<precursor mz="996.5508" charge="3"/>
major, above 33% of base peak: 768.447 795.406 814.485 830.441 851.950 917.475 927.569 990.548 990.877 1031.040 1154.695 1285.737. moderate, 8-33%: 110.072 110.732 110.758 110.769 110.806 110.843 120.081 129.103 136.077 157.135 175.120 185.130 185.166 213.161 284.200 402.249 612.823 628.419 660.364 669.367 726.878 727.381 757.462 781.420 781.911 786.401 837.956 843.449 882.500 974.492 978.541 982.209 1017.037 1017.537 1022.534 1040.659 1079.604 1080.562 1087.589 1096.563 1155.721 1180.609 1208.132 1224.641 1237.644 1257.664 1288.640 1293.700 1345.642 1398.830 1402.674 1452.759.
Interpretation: ASSTIRVDHEKLDHLMNLIGELIINR
Posterior probability: 99%
Formula: C129H219N39O40S
Calculated mass: 2986.6022 Da
Precursor error: +9.5 ppm
Intensity explained: 72%
Precursor neutral mass: 2986.631 Da
Stretches of unproven order: A1-D8, H9-E10, I24-N25
Assignments: {"110.07": "Imm-H", "175.12": "y1", "284.20": "int. LIG", "402.25": "y3", "612.82": "b11++", "628.42": "y5", "660.36": "b12-H2O++", "669.37": "b12++", "726.88": "b13++", "727.38": "b13++ 13C", "757.46": "y6", "768.45": "y13++", "786.40": "b14-H2O++", "795.41": "b14++", "814.49": "y7", "830.44": "b8", "843.45": "b15-NH3++", "851.95": "b15++", "882.50": "y15++", "917.48": "b16++", "927.57": "y8", "974.49": "b17++", "990.55": "precursor-H2O+++", "990.88": "precursor-NH3+++", "1022.53": "b18-NH3++", "1031.04": "b18++", "1040.66": "y9", "1079.60": "y18++", "1087.59": "b19++", "1096.56": "b10", "1154.70": "y10", "1180.61": "b21++", "1224.64": "b11", "1285.74": "y11", "1293.70": "b23++", "1398.83": "y12", "1452.76": "b13"}

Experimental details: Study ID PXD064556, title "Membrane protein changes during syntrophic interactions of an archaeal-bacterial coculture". Species listed for the study: Nitratidesulfovibrio vulgaris str. Hildenborough and Methanococcus maripaludis S2. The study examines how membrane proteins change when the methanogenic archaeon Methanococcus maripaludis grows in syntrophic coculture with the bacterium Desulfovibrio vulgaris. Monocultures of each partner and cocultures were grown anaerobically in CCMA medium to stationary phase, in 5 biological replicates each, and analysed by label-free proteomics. Sample conditions: material: whole cells; medium: CCMA medium, anaerobic, 37 °C; time: stationary phase. The sample was digested using trypsin. Run on Orbitrap Exploris 480, fragmented with HCD.